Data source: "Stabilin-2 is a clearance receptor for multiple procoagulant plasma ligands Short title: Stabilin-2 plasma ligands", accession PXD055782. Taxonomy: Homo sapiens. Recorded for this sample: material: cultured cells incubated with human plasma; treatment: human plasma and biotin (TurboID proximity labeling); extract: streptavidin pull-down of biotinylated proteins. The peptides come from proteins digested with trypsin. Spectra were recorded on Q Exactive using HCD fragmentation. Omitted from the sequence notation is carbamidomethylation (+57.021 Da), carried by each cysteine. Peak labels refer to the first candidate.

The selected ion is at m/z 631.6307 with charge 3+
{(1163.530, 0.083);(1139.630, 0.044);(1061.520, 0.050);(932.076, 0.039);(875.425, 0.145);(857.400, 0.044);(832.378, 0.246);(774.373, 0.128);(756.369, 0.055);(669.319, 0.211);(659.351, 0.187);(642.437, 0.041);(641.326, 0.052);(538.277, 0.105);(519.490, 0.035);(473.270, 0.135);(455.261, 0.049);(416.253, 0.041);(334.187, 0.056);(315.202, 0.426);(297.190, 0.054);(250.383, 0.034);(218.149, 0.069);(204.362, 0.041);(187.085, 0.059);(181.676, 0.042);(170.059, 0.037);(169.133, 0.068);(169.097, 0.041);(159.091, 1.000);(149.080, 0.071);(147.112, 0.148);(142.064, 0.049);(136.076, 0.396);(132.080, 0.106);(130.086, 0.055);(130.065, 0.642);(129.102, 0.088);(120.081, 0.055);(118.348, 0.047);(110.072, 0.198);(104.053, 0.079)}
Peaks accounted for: 147.11 y(1) | 218.15 y(2) | 315.20 y(3) | 416.25 y(4) | 473.27 y(5) | 659.35 y(6) | 774.37 y(7) | 875.43 y(8) | 334.19 b(3) | 538.28 b(5) | 669.32 b(6) | 832.38 b(7) | 129.10 y(1)-H2O | 130.09 y(1)-NH3 | 297.19 y(3)-H2O | 455.26 y(5)-H2O | 756.37 y(7)-H2O | 169.13 a(2) | 641.33 a(6) | 169.10 int PA | 104.05 Imm-M | 110.07 Imm-H | 120.08 Imm-F | 136.08 Imm-Y | 159.09 Imm-W
Assignment: PVHGFMYWTDWGTPAK
Est. probability: 0.99
Modified residues: none; Molecular formula: C91H121N21O22S; Calculated monoisotopic mass: 1891.8716 Da; Backbone bonds with an ion: 12 of 15; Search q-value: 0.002; Protein match: Low-density lipoprotein receptor (LDLR, P01130); Organism: Homo sapiens; Precursor neutral mass: 1891.870 Da